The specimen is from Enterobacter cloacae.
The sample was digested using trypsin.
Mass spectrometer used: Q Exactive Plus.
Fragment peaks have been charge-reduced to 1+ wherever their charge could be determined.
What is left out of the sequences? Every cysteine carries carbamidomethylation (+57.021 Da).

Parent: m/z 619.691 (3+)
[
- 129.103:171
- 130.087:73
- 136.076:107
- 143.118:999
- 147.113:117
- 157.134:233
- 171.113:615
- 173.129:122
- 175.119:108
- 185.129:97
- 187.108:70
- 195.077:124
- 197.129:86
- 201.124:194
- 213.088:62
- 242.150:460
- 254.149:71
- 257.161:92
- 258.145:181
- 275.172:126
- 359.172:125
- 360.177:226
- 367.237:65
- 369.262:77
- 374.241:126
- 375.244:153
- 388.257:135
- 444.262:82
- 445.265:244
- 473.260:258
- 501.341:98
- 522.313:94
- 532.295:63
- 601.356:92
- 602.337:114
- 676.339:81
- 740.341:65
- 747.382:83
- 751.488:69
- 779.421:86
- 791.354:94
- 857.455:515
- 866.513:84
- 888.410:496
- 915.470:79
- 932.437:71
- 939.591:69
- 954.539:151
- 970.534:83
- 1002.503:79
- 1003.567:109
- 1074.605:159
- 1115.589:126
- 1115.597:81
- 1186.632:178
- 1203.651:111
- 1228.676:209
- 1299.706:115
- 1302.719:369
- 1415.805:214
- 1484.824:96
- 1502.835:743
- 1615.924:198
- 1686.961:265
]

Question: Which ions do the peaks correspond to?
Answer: y1 = 147.113; y2 = 275.172; y3 = 388.257; y4 = 501.341; y6 = 751.488; y7 = 866.513; y8 = 1003.567; y9 = 1074.605; y10 = 1203.651; y10^2 = 602.337; y11 = 1302.719; y12 = 1415.805; y13 = 1502.835; y14 = 1615.924; y15 = 1686.961; b2 = 171.113; b3 = 242.150; y1-H2O = 129.103; y1-NH3 = 130.087; y2-H2O = 257.161; y2-NH3 = 258.145; y10-NH3 = 1186.632; y13-H2O = 1484.824; a2 = 143.118; int. IA-CO = 157.134; int. IS-CO = 173.129; int. IA = 185.129; int. IS = 201.124

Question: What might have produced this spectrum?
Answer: GIAISLVEAHDHLLLQK [confident, 99%]

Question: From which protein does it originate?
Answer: ATP-dependent RNA helicase SrmB (srmB, A0A7H8UE11), residues 346 to 362.